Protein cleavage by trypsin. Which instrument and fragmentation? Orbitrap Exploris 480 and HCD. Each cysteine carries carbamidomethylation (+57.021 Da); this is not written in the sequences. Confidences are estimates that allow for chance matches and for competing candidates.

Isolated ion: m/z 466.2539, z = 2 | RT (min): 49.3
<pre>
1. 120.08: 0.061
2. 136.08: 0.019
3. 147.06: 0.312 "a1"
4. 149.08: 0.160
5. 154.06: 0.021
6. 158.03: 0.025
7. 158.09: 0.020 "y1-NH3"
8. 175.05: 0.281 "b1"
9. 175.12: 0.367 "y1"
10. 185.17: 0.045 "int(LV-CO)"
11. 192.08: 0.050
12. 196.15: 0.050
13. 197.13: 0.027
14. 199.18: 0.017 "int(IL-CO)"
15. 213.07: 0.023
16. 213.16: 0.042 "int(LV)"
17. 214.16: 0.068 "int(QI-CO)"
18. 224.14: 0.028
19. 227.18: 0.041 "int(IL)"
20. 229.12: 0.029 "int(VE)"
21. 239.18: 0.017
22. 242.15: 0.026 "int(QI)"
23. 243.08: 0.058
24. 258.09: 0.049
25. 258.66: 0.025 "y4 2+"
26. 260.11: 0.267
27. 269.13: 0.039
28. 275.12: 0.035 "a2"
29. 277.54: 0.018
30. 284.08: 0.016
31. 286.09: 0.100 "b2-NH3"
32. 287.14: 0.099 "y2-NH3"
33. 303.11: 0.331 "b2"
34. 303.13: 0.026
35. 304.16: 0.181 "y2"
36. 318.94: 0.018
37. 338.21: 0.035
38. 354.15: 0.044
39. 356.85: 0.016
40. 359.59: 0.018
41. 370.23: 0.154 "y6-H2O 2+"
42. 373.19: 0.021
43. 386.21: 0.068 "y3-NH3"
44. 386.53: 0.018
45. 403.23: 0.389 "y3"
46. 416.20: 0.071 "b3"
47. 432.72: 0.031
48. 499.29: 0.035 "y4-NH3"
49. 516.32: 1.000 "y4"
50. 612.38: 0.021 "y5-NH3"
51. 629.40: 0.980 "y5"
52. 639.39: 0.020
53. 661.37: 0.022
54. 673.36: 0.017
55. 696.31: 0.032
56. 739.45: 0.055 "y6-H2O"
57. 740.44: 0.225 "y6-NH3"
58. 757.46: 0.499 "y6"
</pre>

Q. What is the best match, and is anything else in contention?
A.
1) (carb)-MQILVER (0.90)

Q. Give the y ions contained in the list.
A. y1, y2, y3, y4, y5 and y6.

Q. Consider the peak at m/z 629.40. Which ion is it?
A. It is y5 at m/z 629.40: the last 5 residues (ILVER), charge 1+.

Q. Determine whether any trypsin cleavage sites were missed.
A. It has none.

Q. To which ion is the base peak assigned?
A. At m/z 516.32 the ion is y4, which denotes the last 4 residues (LVER), charge 1+.